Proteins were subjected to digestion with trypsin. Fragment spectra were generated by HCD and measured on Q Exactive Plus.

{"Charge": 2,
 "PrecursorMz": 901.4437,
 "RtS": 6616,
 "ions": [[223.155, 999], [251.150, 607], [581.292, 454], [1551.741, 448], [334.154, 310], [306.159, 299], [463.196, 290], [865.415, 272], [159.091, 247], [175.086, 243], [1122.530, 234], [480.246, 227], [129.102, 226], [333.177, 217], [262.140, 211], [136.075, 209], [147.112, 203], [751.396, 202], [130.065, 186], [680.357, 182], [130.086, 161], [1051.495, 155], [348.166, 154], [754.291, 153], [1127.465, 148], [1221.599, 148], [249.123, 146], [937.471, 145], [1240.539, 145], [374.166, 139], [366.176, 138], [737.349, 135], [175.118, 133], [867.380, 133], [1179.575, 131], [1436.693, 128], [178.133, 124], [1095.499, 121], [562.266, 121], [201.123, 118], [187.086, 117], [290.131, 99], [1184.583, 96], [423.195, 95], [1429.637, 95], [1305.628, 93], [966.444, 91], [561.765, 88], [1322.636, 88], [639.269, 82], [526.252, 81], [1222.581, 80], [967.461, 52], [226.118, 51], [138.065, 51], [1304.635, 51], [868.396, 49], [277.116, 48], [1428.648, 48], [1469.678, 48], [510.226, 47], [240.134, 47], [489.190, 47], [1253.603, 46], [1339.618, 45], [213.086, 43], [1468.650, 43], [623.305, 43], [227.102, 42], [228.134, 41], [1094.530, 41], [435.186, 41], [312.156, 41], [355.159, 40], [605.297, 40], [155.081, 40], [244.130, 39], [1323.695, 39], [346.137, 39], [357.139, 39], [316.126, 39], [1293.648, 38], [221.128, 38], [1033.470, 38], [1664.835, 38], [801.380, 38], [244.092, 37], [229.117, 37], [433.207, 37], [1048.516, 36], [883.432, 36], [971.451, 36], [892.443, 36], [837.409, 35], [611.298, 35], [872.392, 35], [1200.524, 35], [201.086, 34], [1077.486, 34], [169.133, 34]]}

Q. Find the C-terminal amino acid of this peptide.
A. Lysine (K).

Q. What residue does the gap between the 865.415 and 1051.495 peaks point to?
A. The observed gap, 186.080, agrees with the residue mass of tryptophan (W), 186.079.

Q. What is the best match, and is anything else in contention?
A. HIDGSLNQWAVTFADK
Chance of being right: 99%

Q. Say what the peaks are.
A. [(147.112, "y1"), (262.140, "y2"), (333.177, "y3"), (480.246, "y4"), (581.292, "y5"), (680.357, "y6"), (751.396, "y7"), (937.471, "y8"), (1179.575, "y10"), (1436.693, "y13"), (1551.741, "y14"), (1664.835, "y15"), (251.150, "b2"), (366.176, "b3"), (423.195, "b4"), (510.226, "b5"), (623.305, "b6"), (737.349, "b7"), (865.415, "b8"), (433.207, "b8^2"), (1051.495, "b9"), (526.252, "b9^2"), (1122.530, "b10"), (561.765, "b10^2"), (1221.599, "b11"), (611.298, "b11^2"), (1322.636, "b12"), (129.102, "y1-H2O"), (130.086, "y1-NH3"), (244.130, "y2-H2O"), (1048.516, "y9-NH3"), (348.166, "b3-H2O"), (605.297, "b6-H2O"), (1033.470, "b9-H2O"), (1304.635, "b12-H2O"), (1305.628, "b12-NH3"), (223.155, "a2"), (1094.530, "a10"), (892.443, "prec-H2O^2"), (201.123, "internal-SL"), (221.128, "internal-TF-CO"), (228.134, "internal-LN"), (229.117, "internal-ID"), (249.123, "internal-TF"), (435.186, "internal-TFAD"), (159.091, "Imm-W"), (562.266, "b10^2 isotope")]